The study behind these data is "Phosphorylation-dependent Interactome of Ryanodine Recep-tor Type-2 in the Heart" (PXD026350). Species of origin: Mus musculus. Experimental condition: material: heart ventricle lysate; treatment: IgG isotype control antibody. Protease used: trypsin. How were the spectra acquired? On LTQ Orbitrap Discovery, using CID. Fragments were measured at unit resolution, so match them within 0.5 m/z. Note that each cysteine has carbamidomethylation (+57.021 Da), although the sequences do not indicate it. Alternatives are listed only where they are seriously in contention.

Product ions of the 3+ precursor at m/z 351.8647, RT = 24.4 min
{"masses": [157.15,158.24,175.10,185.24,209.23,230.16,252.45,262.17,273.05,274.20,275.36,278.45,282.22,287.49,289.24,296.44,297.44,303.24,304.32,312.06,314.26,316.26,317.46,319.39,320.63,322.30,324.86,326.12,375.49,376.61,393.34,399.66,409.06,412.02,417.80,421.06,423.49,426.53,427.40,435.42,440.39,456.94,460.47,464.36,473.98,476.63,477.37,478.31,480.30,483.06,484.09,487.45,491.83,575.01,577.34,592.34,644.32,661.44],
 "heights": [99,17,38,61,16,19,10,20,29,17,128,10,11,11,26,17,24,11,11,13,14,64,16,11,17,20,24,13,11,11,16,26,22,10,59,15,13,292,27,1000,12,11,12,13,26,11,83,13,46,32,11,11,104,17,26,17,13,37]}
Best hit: ALAHALQSSR, high
PTMs: none; Calculated mass: 1052.5727 Da; Precursor error: -0.4 ppm; Specificity: one end was not made by the enzyme
Peak annotations: a2 or y1-H2O (157.15) | b2 (185.24) | y2 (262.17) | b6 2+ (289.24) | y7 2+ (399.66) | y8-H2O 2+ (426.53) | y8 2+ (435.42) | y4 (477.37) | y4 13C (478.31) | y9 2+ (491.83) | b6 (577.34) | y6 (661.44)